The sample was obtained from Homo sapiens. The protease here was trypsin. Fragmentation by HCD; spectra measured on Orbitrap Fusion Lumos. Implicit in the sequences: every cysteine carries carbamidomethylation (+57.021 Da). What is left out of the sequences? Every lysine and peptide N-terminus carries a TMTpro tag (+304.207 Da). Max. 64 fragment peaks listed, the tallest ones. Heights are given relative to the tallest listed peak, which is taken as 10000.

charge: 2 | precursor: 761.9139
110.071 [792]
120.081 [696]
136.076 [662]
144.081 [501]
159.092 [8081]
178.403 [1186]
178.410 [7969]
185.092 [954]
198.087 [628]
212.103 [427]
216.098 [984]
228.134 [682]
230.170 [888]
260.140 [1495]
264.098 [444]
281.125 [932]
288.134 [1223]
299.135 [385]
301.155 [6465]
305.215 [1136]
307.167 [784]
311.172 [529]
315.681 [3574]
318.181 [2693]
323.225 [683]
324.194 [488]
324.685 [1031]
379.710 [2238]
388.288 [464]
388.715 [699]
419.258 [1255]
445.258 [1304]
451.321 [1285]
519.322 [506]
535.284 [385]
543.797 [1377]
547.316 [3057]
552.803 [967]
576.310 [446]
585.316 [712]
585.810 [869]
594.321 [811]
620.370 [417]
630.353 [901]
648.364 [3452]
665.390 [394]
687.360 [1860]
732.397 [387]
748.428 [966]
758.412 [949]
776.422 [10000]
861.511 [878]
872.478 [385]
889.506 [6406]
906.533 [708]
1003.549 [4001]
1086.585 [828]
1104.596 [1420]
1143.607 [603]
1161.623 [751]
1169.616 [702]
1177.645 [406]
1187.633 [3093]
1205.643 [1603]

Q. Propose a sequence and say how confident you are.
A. NQTQLNTTWL
Estimated probability: 0.99
Not ruled out: nothing close

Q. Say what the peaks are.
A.
159.092 Imm-W
198.087 internal NT-18
216.098 internal NT
228.134 internal LN
260.140 internal TW-28
288.134 internal TW
305.215 tag ion
318.181 y2
419.258 b1
519.322 a2
547.316 b2
620.370 a3
630.353 b3-18
648.364 b3
748.428 a4
758.412 b4-18
776.422 b4
861.511 a5
872.478 b5-17
889.506 b5
1003.549 b6
1086.585 b7-18
1104.596 b7
1177.645 a8
1187.633 b8-18
1205.643 b8

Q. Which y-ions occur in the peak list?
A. y2.

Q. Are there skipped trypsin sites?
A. No missed sites.

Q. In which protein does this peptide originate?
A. Pseudouridylate synthase 7 homolog (PUS7, Q96PZ0), residues 651 to 660.

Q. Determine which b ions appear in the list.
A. b1, b2, b3, b4, b5, b6, b7 and b8.